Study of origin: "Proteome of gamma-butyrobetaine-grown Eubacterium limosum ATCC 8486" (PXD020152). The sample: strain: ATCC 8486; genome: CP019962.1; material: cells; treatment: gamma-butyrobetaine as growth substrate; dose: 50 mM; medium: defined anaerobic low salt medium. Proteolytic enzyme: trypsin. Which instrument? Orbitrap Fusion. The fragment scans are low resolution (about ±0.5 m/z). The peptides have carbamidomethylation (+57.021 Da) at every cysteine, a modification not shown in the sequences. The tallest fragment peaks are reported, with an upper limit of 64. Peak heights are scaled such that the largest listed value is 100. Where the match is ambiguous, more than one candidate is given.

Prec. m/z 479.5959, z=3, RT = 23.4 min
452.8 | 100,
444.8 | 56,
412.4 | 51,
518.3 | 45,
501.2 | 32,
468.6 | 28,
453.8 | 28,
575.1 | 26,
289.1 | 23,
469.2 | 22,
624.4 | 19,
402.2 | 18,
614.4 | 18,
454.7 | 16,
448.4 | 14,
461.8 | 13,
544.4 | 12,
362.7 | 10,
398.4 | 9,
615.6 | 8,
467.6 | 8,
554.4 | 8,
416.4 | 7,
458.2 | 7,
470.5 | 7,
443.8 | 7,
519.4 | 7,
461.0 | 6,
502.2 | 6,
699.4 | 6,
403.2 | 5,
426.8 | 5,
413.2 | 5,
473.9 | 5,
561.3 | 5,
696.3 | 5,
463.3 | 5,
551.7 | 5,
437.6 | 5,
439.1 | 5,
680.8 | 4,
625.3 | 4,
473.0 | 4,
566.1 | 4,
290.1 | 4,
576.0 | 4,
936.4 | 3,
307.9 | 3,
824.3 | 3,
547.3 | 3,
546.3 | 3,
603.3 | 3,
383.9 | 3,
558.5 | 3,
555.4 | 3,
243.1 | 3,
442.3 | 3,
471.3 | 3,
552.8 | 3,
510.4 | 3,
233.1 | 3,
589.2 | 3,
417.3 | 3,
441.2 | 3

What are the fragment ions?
{"289.1": "y3 +GGR", "402.2": "y4 +L", "501.2": "y5 +V", "614.4": "y6 +L", "362.7": "b6++", "412.4": "b7++ +V", "936.4": "b8 +L", "468.6": "b8++", "518.3": "b9++ +V", "575.1": "b10++ +L", "403.2": "y4 M+1", "502.2": "y5 M+1"}

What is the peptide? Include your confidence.
1. RHNDSNVLVLGGR (prob. 0.99)

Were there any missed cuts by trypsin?
Missed cleavages: 1; C-terminal to R1.